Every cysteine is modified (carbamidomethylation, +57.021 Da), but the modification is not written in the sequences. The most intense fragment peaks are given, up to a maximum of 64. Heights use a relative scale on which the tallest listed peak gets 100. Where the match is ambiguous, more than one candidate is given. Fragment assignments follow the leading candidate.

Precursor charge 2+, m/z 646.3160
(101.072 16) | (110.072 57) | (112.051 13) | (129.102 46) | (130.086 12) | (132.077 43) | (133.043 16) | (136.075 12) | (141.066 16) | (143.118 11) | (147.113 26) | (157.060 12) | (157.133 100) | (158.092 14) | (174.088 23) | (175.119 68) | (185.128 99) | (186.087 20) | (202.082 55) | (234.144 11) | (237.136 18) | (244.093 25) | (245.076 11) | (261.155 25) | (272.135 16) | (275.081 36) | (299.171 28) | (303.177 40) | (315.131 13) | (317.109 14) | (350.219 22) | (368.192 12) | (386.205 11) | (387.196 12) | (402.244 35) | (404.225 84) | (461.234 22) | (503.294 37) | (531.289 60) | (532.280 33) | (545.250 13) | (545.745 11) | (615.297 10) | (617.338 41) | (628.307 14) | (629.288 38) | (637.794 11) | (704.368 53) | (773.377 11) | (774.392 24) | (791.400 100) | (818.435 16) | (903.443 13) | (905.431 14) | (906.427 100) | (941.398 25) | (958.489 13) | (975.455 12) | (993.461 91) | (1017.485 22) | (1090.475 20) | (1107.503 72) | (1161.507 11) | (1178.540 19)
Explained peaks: 157.133 -> a2 | 791.400 -> y8 | 906.427 -> y9 | 185.128 -> b2 | 993.461 -> y10 | 404.225 -> y4 | 1107.503 -> y11 | 175.119 -> y1 | 202.082 -> NS internal | 704.368 -> y7 | 617.338 -> y6 | 303.177 -> y3 | 503.294 -> y5 | 299.171 -> b3 | 174.088 -> NS-CO internal | 186.087 -> AN internal | 1090.475 -> y11-NH3 | 1178.540 -> y12 | 317.109 -> NSN[Deamidated] internal | 158.092 -> y1-NH3 | 545.250 -> y11-H2O(2+) | 975.455 -> y10-H2O | 368.192 -> b4-H2O | 387.196 -> y4-NH3 | 386.205 -> b4 | 1161.507 -> y12-NH3 | 545.745 -> y11-NH3(2+)
Call: LANSN[Deamidated]SSNVTGAR
Estimated confidence: firm
Mods: deamidation on N5
Backbone bonds with an ion: 11 of 12
Protein: phosphopyruvate hydratase (GL50803_0011118, E2RTS6)
Observed mass: 1290.617 Da

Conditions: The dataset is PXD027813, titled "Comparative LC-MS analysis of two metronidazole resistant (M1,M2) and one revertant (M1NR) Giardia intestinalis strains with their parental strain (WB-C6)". The material is from Giardia lamblia ATCC 50803. Recorded for this sample: material: trophozoite cells; medium: TYI-S-33; strain: WB-C6; genotype: parental, metronidazole sensitive. Cleaved with trypsin. Acquired on Q Exactive Plus with HCD.